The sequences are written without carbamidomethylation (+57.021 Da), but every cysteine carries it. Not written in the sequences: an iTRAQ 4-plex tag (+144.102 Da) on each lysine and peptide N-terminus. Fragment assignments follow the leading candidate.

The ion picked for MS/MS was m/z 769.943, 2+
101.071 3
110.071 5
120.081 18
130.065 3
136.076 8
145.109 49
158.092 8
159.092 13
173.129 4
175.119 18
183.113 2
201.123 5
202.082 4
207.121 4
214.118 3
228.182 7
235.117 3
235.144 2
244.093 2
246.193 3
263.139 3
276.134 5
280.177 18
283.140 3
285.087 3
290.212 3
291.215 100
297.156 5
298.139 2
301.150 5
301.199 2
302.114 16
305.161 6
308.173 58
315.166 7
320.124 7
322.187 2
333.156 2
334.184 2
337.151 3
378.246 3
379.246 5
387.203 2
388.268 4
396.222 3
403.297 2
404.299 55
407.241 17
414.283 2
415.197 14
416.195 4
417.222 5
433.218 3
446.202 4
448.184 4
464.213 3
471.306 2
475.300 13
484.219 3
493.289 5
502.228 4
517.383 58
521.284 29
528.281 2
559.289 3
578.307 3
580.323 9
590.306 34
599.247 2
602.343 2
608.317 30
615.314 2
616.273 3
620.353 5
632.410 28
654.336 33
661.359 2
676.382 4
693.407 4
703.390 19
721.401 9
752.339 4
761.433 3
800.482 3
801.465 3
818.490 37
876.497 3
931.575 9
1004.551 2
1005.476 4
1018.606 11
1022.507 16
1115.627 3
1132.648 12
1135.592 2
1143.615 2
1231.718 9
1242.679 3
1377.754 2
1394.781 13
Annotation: {"y1 +K": 291.215, "y2 +L": 404.299, "y3 +L": 517.383, "y4 +D": 632.410, "y5 +W": 818.490, "y6 +I": 931.575, "y7 +S": 1018.606, "y8 +N": 1132.648, "y9 +V": 1231.718, "b1 +Y": 308.173, "b2 +V": 407.241, "b3 +N": 521.284, "b4 +S": 608.317, "b5 +I": 721.401, "b7 +WD": 1022.507, "b8 +L": 1135.592, "y5-H2O": 800.482, "y5-NH3": 801.465, "y8-NH3": 1115.627, "b4-H2O": 590.306, "b5-H2O": 703.390, "b7-NH3": 1005.476, "a1": 280.177, "a2": 379.246, "a3": 493.289, "a4": 580.323, "a5": 693.407, "precursor-NH3(2+)": 761.433, "internal SI-CO": 173.129, "internal SI-H2O": 183.113, "internal SI": 201.123, "internal NS": 202.082, "internal VN": 214.118, "internal VNS-H2O": 283.140, "internal NSI-H2O": 297.156, "internal VNS": 301.150, "internal WD": 302.114, "internal NSI": 315.166, "internal SIW": 387.203, "internal IWD": 415.197, "internal SIWD": 502.228, "internal IWDL": 528.281, "imm Y": 136.076, "imm W": 159.092, "tag ion": 145.109}
Plausible peptides:
1) YVNSIWDLLK: very strong
Mods: only the fixed ones
Molecular formula: C68[13C]6H115N15[15N]2O18
Calculated mass: 1537.8748 Da
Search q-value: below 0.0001

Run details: The sample derives from Mus musculus. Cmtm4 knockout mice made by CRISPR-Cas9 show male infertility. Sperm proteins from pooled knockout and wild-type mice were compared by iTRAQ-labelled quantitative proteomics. Recorded for this sample: material: sperm; itraq mix: Cmtm4 knockout and wild type. Peptides were produced with trypsin as the protease. The experiment used Q Exactive as its mass spectrometer.